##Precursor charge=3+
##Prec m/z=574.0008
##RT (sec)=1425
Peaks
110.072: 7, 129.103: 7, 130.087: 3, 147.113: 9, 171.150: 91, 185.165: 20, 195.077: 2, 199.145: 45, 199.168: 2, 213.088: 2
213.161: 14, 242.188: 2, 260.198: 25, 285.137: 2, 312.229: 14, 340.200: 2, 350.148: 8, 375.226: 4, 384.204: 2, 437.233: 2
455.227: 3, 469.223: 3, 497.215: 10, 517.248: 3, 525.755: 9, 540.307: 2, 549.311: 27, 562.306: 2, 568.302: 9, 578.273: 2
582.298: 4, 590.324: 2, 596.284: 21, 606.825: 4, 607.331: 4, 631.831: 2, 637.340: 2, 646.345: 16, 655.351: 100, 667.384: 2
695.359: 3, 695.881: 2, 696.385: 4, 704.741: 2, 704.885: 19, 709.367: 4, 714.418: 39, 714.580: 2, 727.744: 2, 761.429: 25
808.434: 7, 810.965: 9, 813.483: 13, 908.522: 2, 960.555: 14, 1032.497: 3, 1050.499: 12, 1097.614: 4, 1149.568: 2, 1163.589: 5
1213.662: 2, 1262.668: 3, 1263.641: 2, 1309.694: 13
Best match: VVLVPDHFVPNKDIK - 0.99
Modifications: none | Formula: C81H130N20O21 | Monoisotopic mass: 1718.9719 Da | Precursor error: +5.0 ppm
Fragment matches: 110.07 immonium H; 129.10 y1-H2O; 130.09 y1-NH3; 147.11 y1; 171.15 a2; 185.17 VL-CO internal; 199.15 b2; 213.09 PD internal; 213.16 VL internal; 242.19 y2-H2O; 260.20 y2; 285.14 HF internal; 312.23 b3; 340.20 PNK internal; 350.15 PDH internal; 375.23 y3; 384.20 HFV internal; 455.23 PNKD internal; 497.22 PDHF internal; 540.31 y9-H2O²⁺; 549.31 y9²⁺; 596.28 PDHFV internal; 606.83 y10²⁺; 607.33 y10²⁺ 13C; 646.35 y11-H2O²⁺; 655.35 y11²⁺; 695.88 y12-H2O²⁺; 704.89 y12²⁺; 714.42 y6; 761.43 y13²⁺; 810.97 y14²⁺; 813.48 y7; 960.56 y8; 1097.61 y9; 1309.69 y11

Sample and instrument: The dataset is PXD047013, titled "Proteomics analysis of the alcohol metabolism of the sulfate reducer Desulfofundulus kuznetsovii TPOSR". Sample: Desulfofundulus sp. TPOSR. Recorded for this sample: strain: TPOSR (DSM 110707); genome: GCF_011393055.1; material: cells; treatment: lactate (20 mM) as electron donor; time: mid-exponential phase. Enzyme: trypsin. Which instrument and fragmentation? Orbitrap Exploris 480 and HCD.